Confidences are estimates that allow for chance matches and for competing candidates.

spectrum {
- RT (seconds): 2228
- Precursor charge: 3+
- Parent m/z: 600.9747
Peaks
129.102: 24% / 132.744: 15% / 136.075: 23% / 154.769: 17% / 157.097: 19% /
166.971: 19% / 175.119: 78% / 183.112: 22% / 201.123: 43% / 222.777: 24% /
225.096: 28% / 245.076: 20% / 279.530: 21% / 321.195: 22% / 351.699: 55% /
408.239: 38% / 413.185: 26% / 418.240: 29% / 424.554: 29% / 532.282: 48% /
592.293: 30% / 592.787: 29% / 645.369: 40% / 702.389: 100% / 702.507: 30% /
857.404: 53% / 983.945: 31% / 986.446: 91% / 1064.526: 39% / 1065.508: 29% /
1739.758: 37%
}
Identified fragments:
- 175.119: y1
- 418.240: y3
- 532.282: y4
- 645.369: y5
- 702.389: y6
- 351.699: y6++
- 408.239: y7++
- 857.404: b7
- 986.446: b8
- 201.123: a2
- 245.076: internal ED
Best hit: EVDRLEDELGLNKDR [99%]
PTMs: none | Formula: C74H125N23O29 | Theoretical neutral mass: 1799.9014 Da | Mass error: +0.5 ppm | Intensity explained: 54% | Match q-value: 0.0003 | Source protein: Tropomyosin-1 isoform X1 (LOC103507752, A0A1S4EA30) | Location: 252-266 | Taxon: Diaphorina citri | Order taken from the database: E1-D7, K13-D14

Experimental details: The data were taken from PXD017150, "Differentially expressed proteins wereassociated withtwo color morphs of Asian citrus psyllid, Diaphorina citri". The sample under study is from Diaphorina citri. The proteins underwent trypsin digestion. Recorded on Q Exactive.